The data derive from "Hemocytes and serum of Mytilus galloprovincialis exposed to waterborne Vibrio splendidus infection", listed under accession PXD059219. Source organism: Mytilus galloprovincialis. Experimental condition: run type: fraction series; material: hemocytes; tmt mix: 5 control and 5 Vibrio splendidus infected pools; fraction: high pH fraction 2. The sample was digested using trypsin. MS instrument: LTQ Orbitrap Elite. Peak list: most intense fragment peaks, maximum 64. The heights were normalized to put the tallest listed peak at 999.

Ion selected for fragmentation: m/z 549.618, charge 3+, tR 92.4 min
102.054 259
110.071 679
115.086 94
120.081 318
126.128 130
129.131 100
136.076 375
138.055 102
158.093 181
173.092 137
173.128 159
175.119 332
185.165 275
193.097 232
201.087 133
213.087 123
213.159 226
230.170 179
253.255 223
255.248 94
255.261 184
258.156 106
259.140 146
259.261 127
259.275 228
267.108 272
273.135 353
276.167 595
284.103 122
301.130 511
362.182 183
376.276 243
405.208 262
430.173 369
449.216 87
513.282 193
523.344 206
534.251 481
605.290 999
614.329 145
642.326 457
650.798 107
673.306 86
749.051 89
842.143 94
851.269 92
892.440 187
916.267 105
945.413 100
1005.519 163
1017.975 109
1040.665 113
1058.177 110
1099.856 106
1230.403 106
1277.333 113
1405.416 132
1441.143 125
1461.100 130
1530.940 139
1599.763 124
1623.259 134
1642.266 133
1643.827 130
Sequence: LVYHELSSLAEETR (confidence 99%)
PTMs: none
Explained intensity: 59%
Bonds covered: 9 of 13
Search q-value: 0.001
Protein match: Prefoldin subunit 1 (MGAL_10B059871, A0A8B6GLG4)
Location: 50-63
Measured neutral mass: 1645.832 Da
Stretches of unproven order: L1-V2, Y3-H4, S7-L9
Peak annotations: imm. E = 102.054; imm. H = 110.071; imm. Y = 136.076; y1-NH3 = 158.093; int AE-CO = 173.092; y1 = 175.119; a2 = 185.165; int AE = 201.087; b2 = 213.159; y2-H2O = 258.156; y2-NH3 = 259.140; int HE = 267.108; int YH-CO = 273.135; y2 = 276.167; int YH = 301.130; y3 = 405.208; int YHE = 430.173; b4 = 513.282; y4 = 534.251; y5 = 605.290; a5 = 614.329; b5 = 642.326; y8 = 892.440; y9 = 1005.519